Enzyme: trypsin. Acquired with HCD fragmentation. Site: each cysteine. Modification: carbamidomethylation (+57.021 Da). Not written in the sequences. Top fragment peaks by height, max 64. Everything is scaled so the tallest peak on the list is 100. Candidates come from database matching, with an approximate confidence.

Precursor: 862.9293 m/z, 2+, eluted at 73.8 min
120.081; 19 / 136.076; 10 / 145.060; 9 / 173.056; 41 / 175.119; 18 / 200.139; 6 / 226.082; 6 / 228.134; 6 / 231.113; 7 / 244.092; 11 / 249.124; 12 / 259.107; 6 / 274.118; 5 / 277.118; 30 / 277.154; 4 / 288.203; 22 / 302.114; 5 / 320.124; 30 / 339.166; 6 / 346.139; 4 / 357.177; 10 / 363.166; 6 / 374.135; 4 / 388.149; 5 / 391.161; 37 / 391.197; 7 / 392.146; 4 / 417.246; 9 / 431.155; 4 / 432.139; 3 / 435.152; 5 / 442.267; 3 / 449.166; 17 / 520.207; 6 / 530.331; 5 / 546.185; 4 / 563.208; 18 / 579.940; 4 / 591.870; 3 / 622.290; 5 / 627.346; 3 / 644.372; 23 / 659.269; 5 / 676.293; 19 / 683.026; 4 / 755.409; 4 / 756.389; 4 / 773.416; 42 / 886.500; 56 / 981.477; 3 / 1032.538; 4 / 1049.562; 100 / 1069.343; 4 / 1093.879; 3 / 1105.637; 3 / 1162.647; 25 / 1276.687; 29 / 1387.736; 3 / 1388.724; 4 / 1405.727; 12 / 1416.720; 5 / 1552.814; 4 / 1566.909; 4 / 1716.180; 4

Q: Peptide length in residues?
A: Residues: 13.

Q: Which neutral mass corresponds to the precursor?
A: 1723.844 Da, found by subtracting 1.00728 from the m/z and multiplying the difference by 2.

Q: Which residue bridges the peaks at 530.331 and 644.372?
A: Peak-to-peak difference 114.041; matches asparagine (N), residue mass 114.043.

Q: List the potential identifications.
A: (carb)-EFENLYIENLELR - firm

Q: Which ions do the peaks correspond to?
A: imm F at 120.081, imm Y at 136.076, a1 at 145.060, b1 at 173.056, y1 at 175.119, internal NL-CO at 200.139, internal EN-H2O at 226.082, internal NL at 228.134, internal EN at 244.092, internal FE-CO at 249.124, internal FE-H2O at 259.107, internal FE at 277.118, internal LY at 277.154, y2 at 288.203, b2-H2O at 302.114, b2 at 320.124, internal ENL-H2O at 339.166, internal ENL at 357.177, internal FEN at 391.161, internal NLY at 391.197, y3 at 417.246, b3-H2O at 431.155, b3 at 449.166, y4 at 530.331, b4-NH3 at 546.185, b4 at 563.208, y5-NH3 at 627.346, y5 at 644.372, b5-NH3 at 659.269, b5 at 676.293, y6-H2O at 755.409, y6-NH3 at 756.389, y6 at 773.416, y7 at 886.500, y8-NH3 at 1032.538, y8 at 1049.562, y9 at 1162.647, y10 at 1276.687, y11 at 1405.727

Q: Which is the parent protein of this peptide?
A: WD repeat-containing protein 37 (WDR37, Q9Y2I8), residues 68 to 80.

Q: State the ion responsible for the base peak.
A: m/z 1049.562, ion y8, the last 8 residues (YIENLELR), charge 1+.